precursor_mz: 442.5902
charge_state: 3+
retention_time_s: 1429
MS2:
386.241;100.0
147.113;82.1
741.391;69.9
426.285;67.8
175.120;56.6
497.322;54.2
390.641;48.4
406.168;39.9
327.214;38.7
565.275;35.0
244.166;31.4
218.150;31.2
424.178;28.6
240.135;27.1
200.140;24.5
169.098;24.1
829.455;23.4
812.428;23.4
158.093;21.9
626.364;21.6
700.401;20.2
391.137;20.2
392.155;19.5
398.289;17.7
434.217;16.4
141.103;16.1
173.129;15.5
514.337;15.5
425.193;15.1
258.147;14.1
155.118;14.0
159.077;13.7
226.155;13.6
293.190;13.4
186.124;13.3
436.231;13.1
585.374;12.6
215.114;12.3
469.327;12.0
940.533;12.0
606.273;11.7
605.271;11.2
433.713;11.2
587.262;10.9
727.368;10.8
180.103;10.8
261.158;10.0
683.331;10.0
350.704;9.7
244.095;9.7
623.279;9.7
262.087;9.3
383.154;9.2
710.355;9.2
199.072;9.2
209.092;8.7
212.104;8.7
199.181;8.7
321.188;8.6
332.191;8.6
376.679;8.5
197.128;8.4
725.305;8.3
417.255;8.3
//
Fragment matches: 147.11 y1; 218.15 y2; 386.24 y4; 514.34 y5; 585.37 y6; 293.19 y6^2+; 700.40 y7; 350.70 y7^2+; 327.21 b3; 426.29 b4; 497.32 b5; 626.36 b6; 741.39 b7; 812.43 b8; 200.14 y2-H2O; 398.29 a4; 469.33 a5; 141.10 int. PA-CO; 169.10 int. PA; 226.16 int. KP; 240.14 int. PAA
First choice: RVAVAEDAKPAAK - 99%
Mods: none | Chemical formula: C57H100N18O18 | Precursor mass error: +1.9 ppm | Backbone bonds with an ion: 9 of 12 | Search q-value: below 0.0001 | Observed mass: 1324.749 Da | Order not shown by the fragments: R1-A3, P10-A11

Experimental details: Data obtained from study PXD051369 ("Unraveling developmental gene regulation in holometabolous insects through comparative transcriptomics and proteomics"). Taxonomy: Bombyx mori. Sample details: material: whole animal; time: pupa, day 3 post-pupation; stage: pupa. The proteins had been digested by trypsin. Which instrument and fragmentation? Orbitrap Exploris 480 and HCD.